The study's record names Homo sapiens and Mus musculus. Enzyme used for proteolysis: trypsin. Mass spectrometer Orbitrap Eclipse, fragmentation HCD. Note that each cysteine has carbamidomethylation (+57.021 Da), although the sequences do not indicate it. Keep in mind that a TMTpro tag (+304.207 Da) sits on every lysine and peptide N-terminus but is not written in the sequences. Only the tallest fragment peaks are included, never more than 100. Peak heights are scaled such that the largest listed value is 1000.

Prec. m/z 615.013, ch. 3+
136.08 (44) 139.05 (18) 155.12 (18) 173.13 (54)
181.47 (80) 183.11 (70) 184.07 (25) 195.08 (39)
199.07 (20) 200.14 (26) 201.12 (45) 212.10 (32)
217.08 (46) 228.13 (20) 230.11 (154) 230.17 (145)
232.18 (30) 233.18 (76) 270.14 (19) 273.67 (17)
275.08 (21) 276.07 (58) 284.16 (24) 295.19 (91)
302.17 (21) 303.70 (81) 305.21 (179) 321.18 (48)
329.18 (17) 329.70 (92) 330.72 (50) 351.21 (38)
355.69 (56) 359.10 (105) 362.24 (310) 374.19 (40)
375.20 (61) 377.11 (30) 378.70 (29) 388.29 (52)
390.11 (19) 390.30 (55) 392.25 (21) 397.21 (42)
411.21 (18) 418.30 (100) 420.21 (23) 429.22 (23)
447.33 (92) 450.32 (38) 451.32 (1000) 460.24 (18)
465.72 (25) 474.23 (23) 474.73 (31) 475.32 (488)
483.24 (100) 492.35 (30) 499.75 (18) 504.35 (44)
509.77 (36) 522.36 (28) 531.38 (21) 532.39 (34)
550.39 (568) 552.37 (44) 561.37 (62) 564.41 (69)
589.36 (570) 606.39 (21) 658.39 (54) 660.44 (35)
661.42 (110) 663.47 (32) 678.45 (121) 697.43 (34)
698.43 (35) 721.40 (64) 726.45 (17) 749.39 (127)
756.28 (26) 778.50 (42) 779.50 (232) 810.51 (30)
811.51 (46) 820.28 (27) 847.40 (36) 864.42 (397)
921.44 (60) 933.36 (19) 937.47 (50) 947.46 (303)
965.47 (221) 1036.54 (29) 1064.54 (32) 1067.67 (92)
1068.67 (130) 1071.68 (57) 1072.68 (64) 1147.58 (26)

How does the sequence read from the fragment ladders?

The precursor m/z of 615.013 at charge 3+ translates to a neutral mass of 1842.017 Da.

The y ions, taken from the C-terminus, build up from water plus a proton (19.018):
y1 451.32: +432.30 = K(+304.21)
y2 550.39: +99.07 = V
y3 678.45: +128.06 = Q
y4 779.50: +101.05 = T
Mass difference, last y ion to MH+: 1063.52 = a gap, left open

We read the b series from the N-terminus, starting from a proton (1.007):
b1 362.24: +361.23 = G with the terminal +304.21
b2 475.32: +113.08 = L/I
b3 589.36: +114.04 = N
b4 749.39: +160.03 = C(+57.02)
b5 864.42: +115.03 = D
b6 965.47: +101.05 = T
b7 1064.54: +99.07 = V

Result: GLNCDTVTQVK, 1842.017 Da (calculated). The masses do not tell L from I, so that choice is not read from the ladders.

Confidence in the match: 0.99
Fragment assignments: 451.32 is y1; 589.36 is b3; 550.39 is y2; 475.32 is b2; 864.42 is b5; 362.24 is b1; 947.46 is b6-H2O; 779.50 is y4; 965.47 is b6; 305.21 is intact tag; 230.11 is internal TQ; 749.39 is b4; 678.45 is y3; 661.42 is y3-NH3; 359.10 is internal CDT-H2O; 447.33 is a2; 183.11 is internal TV-H2O; 721.40 is a4; 561.37 is a3; 276.07 is internal CD; 173.13 is internal TV-CO; 937.47 is a6; 217.08 is internal DT; 201.12 is internal TV; 847.40 is b5-NH3; 660.44 is y3-H2O; 1064.54 is b7; 212.10 is internal TQ-H2O; 377.11 is internal CDT; 1036.54 is a7; 200.14 is internal LN-CO; 1147.58 is b8-H2O; 284.16 is internal TVT-H2O; 275.08 is internal NC; 302.17 is internal TVT; 199.07 is internal DT-H2O; 228.13 is internal LN; 390.11 is internal NCD; 329.18 is internal VTQ